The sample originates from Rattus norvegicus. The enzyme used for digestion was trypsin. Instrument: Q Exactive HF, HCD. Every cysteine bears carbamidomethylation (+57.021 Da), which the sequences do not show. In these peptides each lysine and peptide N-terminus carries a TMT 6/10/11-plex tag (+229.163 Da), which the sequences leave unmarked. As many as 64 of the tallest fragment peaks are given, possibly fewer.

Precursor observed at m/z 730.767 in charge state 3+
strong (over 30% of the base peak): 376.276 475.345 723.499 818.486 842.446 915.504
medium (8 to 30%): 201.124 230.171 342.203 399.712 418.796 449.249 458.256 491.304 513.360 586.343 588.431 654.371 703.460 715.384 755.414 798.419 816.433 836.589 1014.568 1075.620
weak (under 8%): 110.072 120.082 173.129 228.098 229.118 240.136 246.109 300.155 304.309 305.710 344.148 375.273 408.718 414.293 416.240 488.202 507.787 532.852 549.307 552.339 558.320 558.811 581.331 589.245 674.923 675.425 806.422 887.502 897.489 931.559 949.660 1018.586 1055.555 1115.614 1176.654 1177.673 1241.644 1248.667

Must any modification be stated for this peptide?
No, none.

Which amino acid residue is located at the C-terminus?
K (lysine).

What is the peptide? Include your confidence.
AIVPILLDANVSTYDK (confidence 99%)

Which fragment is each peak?
| m/z | ion |
|---|---|
| 230.17 | cleaved tag |
| 300.16 | int. LDA |
| 342.20 | int. LLD |
| 376.28 | y(1) |
| 414.29 | b(2) |
| 491.30 | y(2) |
| 513.36 | b(3) |
| 552.34 | int. PILLD |
| 654.37 | y(3) |
| 723.50 | b(5) |
| 755.41 | y(4) |
| 836.59 | b(6) |
| 842.45 | y(5) |
| 949.66 | b(7) |
| 1055.56 | y(7) |

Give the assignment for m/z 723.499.
m/z 723.499 is due to b(5), that is, the first 5 residues (AIVPI), charge 1+.